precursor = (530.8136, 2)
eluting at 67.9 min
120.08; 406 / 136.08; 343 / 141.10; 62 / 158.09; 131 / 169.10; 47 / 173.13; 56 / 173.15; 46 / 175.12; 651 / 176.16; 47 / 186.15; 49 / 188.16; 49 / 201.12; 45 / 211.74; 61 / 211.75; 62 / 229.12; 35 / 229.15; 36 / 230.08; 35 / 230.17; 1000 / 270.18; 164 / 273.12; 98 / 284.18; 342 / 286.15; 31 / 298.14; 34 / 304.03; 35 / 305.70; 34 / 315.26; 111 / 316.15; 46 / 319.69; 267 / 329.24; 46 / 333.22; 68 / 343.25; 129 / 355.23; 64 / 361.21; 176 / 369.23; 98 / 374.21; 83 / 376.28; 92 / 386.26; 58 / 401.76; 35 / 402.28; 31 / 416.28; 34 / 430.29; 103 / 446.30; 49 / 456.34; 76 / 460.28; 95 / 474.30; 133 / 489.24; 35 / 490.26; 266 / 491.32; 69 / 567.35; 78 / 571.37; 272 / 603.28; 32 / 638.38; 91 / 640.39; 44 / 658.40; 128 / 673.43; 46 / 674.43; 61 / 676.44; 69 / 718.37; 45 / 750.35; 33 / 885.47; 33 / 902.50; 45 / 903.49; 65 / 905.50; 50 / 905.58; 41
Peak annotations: 175.12 (y1 +R), 490.26 (y4 +SLD), 718.37 (y6 +LD), 343.25 (b1 +(+229.16)-I), 456.34 (b2 +L), 571.37 (b3 +D), 658.40 (b4 +S), 158.09 (y1-17), 273.12 (y2-17), 640.39 (b4-18), 315.26 (a1), 298.14 (LDS-18 internal), 316.15 (LDS internal), 230.17 (tag ion)
Shortlist:
* (+229.16)-ILDSLDR	0.95
PTMs: a TMT 6/10/11-plex tag on the N-terminus; Formula: C43[13C]4H82N11[15N]O15; Precursor mass error: -0.1 ppm; Explained intensity: 42%; Backbone bonds with an ion: 5 of 6; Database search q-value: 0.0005; Measured neutral mass: 1059.613 Da; Residues whose order the peaks leave open: L5-D6

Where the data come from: This one is from Mus musculus. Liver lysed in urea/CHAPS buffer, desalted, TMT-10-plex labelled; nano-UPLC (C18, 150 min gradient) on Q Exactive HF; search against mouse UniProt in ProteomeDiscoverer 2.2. Conditions of this sample: material: liver. Enzymatic digestion was performed using trypsin. MS used: Q Exactive HF.